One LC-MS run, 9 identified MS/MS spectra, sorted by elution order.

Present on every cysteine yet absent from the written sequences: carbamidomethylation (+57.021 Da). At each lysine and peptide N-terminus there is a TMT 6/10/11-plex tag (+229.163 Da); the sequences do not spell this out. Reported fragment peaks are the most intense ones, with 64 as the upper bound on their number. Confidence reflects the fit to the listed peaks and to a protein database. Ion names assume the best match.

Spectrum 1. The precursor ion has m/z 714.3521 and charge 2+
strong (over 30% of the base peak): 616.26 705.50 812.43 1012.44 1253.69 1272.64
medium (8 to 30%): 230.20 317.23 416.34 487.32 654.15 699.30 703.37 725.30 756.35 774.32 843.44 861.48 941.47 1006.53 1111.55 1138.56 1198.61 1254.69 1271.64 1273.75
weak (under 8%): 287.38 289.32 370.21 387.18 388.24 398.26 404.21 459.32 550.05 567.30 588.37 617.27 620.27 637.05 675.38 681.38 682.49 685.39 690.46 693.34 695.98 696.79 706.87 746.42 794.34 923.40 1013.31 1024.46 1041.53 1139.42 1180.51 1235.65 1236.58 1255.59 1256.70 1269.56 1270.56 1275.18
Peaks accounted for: a1 289.32 | b1 317.23 | y3-17 387.18 | a2 388.24 | b2-18 398.26 | y3 404.21 | b2 416.34 | a3 459.32 | b3 487.32 | y4 567.30 | a4 588.37 | b4 616.26 | b4 iso1 617.27 | y5 654.15 | a5 675.38 | b5-18 685.39 | b5 703.37 | parent-18^2 705.50 | y6 725.30 | a6 746.42 | b6-18 756.35 | b6 774.32 | y7-18 794.34 | y7 812.43 | b7-18 843.44 | b7 861.48 | y8-18 923.40 | y8 941.47 | b8-18 1006.53 | y9 1012.44 | y9 iso1 1013.31 | b8 1024.46 | y10 1111.55 | b9 1138.56 | b9 iso1 1139.42 | b10-18 1235.65 | b10 1253.69 | b10 iso1 1254.69
Top hit: SVAESASYNDR [99%]
Share of listed intensity explained: 74%
Observed mass: 1426.690 Da

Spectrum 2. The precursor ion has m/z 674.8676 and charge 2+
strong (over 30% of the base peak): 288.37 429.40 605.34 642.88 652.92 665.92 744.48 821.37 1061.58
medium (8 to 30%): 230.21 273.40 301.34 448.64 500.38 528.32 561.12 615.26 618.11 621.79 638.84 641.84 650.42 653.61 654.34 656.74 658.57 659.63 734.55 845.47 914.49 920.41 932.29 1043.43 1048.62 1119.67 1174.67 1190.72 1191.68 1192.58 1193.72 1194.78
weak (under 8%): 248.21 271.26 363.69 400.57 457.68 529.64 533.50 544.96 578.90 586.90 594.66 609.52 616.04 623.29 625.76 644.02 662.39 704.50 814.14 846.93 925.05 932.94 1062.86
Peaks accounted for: y2-17 271.26 | a1 273.40 | y2 288.37 | b1 301.34 | b2 429.40 | a3 500.38 | b3 528.32 | y5 605.34 | b4 615.26 | parent-18^2 665.92 | y6 734.55 | b5 744.48 | y7 821.37 | b6 845.47 | b7-18 914.49 | y8 920.41 | b7 932.29 | b8-18 1043.43 | y9 1048.62 | b8 1061.58 | b9 1174.67
Top hit: AQVSETSELR [99%]
Share of listed intensity explained: 58%
Observed mass: 1347.721 Da

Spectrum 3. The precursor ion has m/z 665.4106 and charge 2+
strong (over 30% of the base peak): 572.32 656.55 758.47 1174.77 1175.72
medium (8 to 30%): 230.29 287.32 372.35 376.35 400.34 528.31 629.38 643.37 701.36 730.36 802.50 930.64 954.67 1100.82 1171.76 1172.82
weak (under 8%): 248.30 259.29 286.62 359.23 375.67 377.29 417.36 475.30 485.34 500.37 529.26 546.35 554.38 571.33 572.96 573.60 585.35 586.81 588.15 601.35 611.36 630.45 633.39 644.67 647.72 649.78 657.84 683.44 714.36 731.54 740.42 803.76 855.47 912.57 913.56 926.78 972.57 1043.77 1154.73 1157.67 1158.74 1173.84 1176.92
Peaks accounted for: b1 287.32 | a2 372.35 | y1 376.35 | y1 iso1 377.29 | b2 400.34 | y2 475.30 | a3 500.37 | b3 528.31 | b3 iso1 529.26 | y3 572.32 | a4 601.35 | b4-18 611.36 | b4 629.38 | b4 iso1 630.45 | parent-18^2 656.55 | y4-18 683.44 | y4 701.36 | b5-18 740.42 | b5 758.47 | y5 802.50 | b6 855.47 | y6-18 912.57 | y6-17 913.56 | y6 930.64 | b7 954.67 | y7 1043.77
Top hit: GLQTEPVK [99%]
Share of listed intensity explained: 67%
Observed mass: 1328.807 Da

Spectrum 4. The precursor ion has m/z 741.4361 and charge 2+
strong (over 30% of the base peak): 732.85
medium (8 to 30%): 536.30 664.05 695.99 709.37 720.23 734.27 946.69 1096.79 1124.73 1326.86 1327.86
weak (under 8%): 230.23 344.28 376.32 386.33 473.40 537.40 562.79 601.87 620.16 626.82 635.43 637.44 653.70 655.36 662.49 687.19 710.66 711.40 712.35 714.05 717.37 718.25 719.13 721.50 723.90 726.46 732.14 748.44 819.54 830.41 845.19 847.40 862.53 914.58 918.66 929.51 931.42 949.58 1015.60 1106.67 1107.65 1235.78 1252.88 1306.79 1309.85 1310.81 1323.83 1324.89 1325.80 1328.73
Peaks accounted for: y1 376.32 | b1 386.33 | y2 536.30 | y2 iso1 537.40 | y3 635.43 | b4-17 717.37 | b4-17 iso1 718.25 | parent-18^2 732.85 | b4 734.27 | y4 748.44 | a5 819.54 | b5 847.40 | y5 862.53 | a6 918.66 | b6-17 929.51 | b6 946.69 | y6 949.58 | y7 1096.79 | b7 1106.67 | b7 iso1 1107.65
Top hit: RFSNLVCK [99%]
Share of listed intensity explained: 46%
Observed mass: 1480.858 Da

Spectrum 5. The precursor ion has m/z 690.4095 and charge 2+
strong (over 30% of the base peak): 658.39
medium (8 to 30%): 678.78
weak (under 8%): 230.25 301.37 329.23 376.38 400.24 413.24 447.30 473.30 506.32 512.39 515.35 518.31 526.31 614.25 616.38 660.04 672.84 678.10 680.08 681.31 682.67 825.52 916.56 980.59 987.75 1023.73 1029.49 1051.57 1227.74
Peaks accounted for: a1 301.37 | b1 329.23 | b2 400.24 | y2 447.30 | y3 518.31 | b7-17 916.56 | y7 980.59 | y8 1051.57
Top hit: VAPFM[+15.9949]AAAK [90%]
Share of listed intensity explained: 12%
Observed mass: 1378.804 Da

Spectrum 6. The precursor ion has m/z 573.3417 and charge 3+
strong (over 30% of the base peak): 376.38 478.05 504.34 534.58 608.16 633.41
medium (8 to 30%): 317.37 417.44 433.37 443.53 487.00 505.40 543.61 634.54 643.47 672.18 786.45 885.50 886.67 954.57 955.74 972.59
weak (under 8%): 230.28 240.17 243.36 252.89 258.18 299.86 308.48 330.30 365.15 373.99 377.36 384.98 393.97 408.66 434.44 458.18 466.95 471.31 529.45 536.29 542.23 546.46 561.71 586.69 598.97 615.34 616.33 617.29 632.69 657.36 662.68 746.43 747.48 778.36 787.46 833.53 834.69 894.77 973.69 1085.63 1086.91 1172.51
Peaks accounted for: y3^2 317.37 | y1 376.38 | y1 iso1 377.36 | b5^2 393.97 | y5^2 417.44 | b6^2 443.53 | y6^2 466.95 | b2 471.31 | b7-18^2 478.05 | b7^2 487.00 | y2 504.34 | y2 iso1 505.40 | b8-18^2 534.58 | b8^2 543.61 | b9-18^2 598.97 | b9^2 608.16 | y3-17 616.33 | y3-17 iso1 617.29 | y3 633.41 | y3 iso1 634.54 | b4 657.36 | b10^2 672.18 | y4 746.43 | y4 iso1 747.48 | b5 786.45 | b5 iso1 787.46 | y5 833.53 | y5 iso1 834.69 | b6 885.50 | b6 iso1 886.67 | b7-18 954.57 | b7-18 iso1 955.74 | b7 972.59 | b7 iso1 973.69 | b8 1085.63
Top hit: IQVSEVSIEQK [99%]
Share of listed intensity explained: 82%
Observed mass: 1717.003 Da

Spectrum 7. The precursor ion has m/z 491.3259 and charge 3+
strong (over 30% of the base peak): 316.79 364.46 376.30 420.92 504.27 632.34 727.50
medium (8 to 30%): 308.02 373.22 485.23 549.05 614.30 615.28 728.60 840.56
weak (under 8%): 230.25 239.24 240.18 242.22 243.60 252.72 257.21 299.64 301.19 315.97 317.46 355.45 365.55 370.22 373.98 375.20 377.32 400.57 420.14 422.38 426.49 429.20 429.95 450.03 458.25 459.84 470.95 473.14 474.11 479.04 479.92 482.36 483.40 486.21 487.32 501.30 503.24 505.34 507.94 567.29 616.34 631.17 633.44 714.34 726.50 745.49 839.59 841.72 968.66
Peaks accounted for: y2^2 252.72 | b4^2 308.02 | y3^2 316.79 | b5^2 364.46 | y4^2 373.22 | y1 376.30 | y1 iso1 377.32 | b6^2 420.92 | y5^2 429.95 | b3 501.30 | y2 504.27 | y2 iso1 505.34 | b8^2 549.05 | b4 614.30 | y3 632.34 | y3 iso1 633.44 | b5 727.50 | b5 iso1 728.60 | y4 745.49 | b6 840.56 | b6 iso1 841.72 | b7 968.66
Top hit: AVTLLIQQK [99%]
Share of listed intensity explained: 80%
Observed mass: 1470.956 Da

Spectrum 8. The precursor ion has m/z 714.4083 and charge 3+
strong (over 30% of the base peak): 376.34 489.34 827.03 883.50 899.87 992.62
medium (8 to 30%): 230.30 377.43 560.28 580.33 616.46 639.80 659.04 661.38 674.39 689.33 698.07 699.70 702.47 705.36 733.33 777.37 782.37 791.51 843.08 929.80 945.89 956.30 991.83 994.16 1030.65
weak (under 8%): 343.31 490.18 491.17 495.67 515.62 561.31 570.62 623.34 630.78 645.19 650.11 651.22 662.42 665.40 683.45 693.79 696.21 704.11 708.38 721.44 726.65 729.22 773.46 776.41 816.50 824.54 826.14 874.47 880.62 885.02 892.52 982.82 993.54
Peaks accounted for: b1 343.31 | y1 376.34 | y1 iso1 377.43 | y2 489.34 | y2 iso1 490.18 | y3 560.28 | y3 iso1 561.31 | b9-18^2 580.33 | b4 616.46 | b10^2 639.80 | b11-18^2 674.39 | b11^2 683.45 | y4 689.33 | y5 776.41 | b13-18^2 782.37 | b13^2 791.51 | b6 816.50 | b14^2 827.03 | b15^2 883.50 | y15^2 899.87 | b7 929.80 | b8 1030.65
Top hit: LGDTVTLTFTSSEALK [99%]
Share of listed intensity explained: 58%
Observed mass: 2140.203 Da

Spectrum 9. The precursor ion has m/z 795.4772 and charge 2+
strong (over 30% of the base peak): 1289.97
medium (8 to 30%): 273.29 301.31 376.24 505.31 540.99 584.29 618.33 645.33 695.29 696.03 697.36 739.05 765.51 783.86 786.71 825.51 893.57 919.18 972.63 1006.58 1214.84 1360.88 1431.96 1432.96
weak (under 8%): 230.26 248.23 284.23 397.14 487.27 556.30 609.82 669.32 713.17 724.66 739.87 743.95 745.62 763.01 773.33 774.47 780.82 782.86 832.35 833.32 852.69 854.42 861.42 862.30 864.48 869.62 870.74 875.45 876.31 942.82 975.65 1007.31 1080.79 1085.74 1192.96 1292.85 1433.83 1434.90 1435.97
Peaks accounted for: a1 273.29 | b1 301.31 | y1 376.24 | y2-18 487.27 | y2 505.31 | a3 556.30 | b3 584.29 | y3 618.33 | y8^2 645.33 | b4 697.36 | y4 765.51 | parent-18^2 786.71 | b5 825.51 | y5-18 875.45 | y5 893.57 | b6 972.63 | y6 1006.58 | b7 1085.74 | b8 1214.84 | y8 1289.97
Top hit: APWLQFLEK [99%]
Share of listed intensity explained: 57%
Observed mass: 1588.940 Da

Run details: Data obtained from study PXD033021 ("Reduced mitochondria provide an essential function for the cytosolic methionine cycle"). Organism(s): Paratrimastix pyriformis. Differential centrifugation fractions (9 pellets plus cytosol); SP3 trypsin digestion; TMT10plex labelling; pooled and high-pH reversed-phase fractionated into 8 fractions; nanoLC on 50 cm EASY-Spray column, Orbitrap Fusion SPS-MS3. The sample: material: cells; tmt channels: differential centrifugation subcellular fractions (LOPIT). Digestion was done with trypsin. These are CID spectra acquired on Orbitrap Fusion. Low-resolution MS/MS; allow 0.5 m/z on fragment masses.